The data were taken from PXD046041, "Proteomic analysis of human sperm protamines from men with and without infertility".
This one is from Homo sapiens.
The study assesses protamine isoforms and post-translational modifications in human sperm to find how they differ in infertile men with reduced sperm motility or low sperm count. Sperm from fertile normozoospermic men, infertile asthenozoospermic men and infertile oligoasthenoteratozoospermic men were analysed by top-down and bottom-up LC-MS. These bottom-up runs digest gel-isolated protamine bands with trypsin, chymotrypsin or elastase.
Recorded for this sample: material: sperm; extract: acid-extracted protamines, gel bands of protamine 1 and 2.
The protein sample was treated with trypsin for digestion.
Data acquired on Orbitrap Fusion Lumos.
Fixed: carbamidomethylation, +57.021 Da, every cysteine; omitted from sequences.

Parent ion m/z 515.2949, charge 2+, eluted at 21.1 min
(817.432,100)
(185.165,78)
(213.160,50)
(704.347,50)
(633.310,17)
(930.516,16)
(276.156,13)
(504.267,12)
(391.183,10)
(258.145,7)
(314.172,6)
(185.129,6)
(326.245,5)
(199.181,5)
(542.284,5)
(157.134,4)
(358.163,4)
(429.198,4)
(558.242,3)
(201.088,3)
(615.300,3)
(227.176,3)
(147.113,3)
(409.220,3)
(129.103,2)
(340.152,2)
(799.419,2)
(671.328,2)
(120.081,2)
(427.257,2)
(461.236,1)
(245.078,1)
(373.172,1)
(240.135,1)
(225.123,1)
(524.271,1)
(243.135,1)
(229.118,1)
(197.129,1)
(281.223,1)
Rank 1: VLLAELDEK [99%]
PTMs: none
Molecular formula: C46H80N10O16
Precursor mass error: -0.1 ppm
Matched intensity: 96%
Backbone bonds with an ion: 8 of 8
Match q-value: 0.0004
Order not shown by the fragments: none
Identified fragments:
(817.432,100) y7
(185.165,78) a2
(213.160,50) b2
(704.347,50) y6
(633.310,17) y5
(930.516,16) y8
(276.156,13) y2
(504.267,12) y4
(391.183,10) y3
(258.145,7) y2-18
(314.172,6) int LAE
(185.129,6) int LA
(326.245,5) b3
(199.181,5) int LL-28
(542.284,5) none
(157.134,4) int LA-28
(358.163,4) int ELD
(429.198,4) int AELD
(558.242,3) none
(201.088,3) int AE
(615.300,3) y5-18
(227.176,3) int LL
(147.113,3) y1
(409.220,3) y7^2+
(129.103,2) y1-18
(340.152,2) int ELD-18
(799.419,2) y7-18
(671.328,2) none
(120.081,2) none
(427.257,2) int LLAE
(461.236,1) none
(245.078,1) int DE
(373.172,1) y3-18
(240.135,1) none
(225.123,1) int EL-18
(524.271,1) none
(243.135,1) int EL
(229.118,1) int LD
(197.129,1) none
(281.223,1) none